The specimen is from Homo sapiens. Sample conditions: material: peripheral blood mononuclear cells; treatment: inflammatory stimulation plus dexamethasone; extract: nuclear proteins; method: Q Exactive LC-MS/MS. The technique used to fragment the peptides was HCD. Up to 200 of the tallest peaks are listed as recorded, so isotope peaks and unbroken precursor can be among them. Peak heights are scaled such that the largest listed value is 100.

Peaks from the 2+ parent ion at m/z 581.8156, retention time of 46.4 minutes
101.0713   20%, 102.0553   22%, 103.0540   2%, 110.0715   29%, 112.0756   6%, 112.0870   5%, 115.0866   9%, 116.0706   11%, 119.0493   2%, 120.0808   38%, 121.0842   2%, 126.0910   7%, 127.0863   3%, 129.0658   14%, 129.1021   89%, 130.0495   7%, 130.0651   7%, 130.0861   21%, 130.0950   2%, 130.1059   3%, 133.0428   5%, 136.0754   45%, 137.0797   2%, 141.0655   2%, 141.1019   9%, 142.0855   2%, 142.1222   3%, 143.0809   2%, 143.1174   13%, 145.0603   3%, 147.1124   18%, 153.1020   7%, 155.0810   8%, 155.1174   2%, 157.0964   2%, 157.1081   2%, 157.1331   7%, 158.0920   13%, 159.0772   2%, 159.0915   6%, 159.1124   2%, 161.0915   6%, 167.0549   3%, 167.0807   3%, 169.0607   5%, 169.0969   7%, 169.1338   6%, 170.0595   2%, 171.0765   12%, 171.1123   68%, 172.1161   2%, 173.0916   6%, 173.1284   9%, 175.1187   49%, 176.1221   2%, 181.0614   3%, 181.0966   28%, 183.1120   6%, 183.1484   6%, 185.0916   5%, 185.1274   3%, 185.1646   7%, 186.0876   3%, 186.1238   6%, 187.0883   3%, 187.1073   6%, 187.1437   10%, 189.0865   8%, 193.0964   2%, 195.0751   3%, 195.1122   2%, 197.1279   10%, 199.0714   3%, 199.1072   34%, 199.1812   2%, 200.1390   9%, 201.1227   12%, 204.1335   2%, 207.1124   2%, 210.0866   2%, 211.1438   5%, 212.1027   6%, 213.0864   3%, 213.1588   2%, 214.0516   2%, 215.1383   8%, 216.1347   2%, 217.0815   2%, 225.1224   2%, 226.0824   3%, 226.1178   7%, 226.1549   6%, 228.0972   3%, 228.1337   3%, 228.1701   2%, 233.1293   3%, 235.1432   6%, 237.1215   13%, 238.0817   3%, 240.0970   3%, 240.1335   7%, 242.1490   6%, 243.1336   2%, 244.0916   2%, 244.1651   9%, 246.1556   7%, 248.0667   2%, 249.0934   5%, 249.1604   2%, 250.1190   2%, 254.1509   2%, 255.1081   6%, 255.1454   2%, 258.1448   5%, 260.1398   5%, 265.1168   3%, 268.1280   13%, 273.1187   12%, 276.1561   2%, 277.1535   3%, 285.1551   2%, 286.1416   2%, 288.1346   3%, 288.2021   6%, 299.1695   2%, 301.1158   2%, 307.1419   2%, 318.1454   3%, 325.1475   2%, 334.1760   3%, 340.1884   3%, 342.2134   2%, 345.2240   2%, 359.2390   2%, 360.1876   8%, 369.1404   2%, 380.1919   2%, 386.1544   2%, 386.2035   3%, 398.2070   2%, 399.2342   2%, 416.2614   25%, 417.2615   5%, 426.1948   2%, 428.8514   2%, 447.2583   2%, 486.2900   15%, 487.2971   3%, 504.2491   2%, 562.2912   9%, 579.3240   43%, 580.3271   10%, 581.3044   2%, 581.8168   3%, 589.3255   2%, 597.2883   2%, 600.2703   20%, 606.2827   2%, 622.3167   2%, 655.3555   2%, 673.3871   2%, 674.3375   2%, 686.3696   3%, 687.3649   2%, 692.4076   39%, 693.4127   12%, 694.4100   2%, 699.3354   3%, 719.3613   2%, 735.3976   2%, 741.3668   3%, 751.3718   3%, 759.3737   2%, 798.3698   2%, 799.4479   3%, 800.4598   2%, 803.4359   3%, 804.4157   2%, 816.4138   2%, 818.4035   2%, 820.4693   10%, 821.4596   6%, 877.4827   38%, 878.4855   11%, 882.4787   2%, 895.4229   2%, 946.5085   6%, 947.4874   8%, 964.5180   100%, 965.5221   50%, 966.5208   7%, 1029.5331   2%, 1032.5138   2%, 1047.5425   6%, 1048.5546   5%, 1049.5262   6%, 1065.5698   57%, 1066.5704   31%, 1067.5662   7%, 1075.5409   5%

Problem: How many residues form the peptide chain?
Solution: 11 residues.

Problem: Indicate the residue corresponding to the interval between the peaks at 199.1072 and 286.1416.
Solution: The gap is 87.0344, which matches serine (S), residue mass 87.0320.

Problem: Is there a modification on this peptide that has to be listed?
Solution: The answer is no.

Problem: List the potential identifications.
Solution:
1) PTSGQLYGLAR | secure

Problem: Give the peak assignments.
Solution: 175.12 (y1), 246.16 (y2), 359.24 (y3), 416.26 (y4), 579.32 (y5), 692.41 (y6), 820.47 (y7), 877.48 (y8), 964.52 (y9), 1065.57 (y10), 199.11 (b2), 286.14 (b3), 157.11 (y1-H2O), 158.09 (y1-NH3), 342.21 (y3-NH3), 399.23 (y4-NH3), 803.44 (y7-NH3), 946.51 (y9-H2O), 947.49 (y9-NH3), 181.10 (b2-H2O), 268.13 (b3-H2O), 325.15 (b4-H2O), 171.11 (a2), 258.14 (a3), 581.82 (p²⁺), 145.06 (internal SG), 157.13 (internal LA-CO), 161.09 (internal TS-CO), 171.08 (internal TS-H2O), 185.13 (internal LA), 186.09 (internal GQ), 189.09 (internal TS), 242.15 (internal QL), 249.16 (internal LY-CO), 255.11 (internal SGQ-H2O), 273.12 (internal SGQ), 277.15 (internal LY), 299.17 (internal GQL), 334.18 (internal LYG), 386.20 (internal SGQL), 447.26 (internal LYGL), 101.07 (imm Q), 112.09 (imm R-NH3), 136.08 (imm Y), 137.08 (imm Y+i), 172.12 (a2+i), 176.12 (y1+i), 417.26 (y4+i), 580.33 (y5+i), 693.41 (y6+i), 694.41 (y6+2i), 878.49 (y8+i), 965.52 (y9+i), 966.52 (y9+2i), 1066.57 (y10+i), 1067.57 (y10+2i)

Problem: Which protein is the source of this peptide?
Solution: Nuclear pore membrane glycoprotein 210 (NUP210, Q8TEM1), residues 1262 to 1272.

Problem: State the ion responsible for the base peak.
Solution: It is y9 at m/z 964.5180: the last 9 residues (SGQLYGLAR), charge 1+.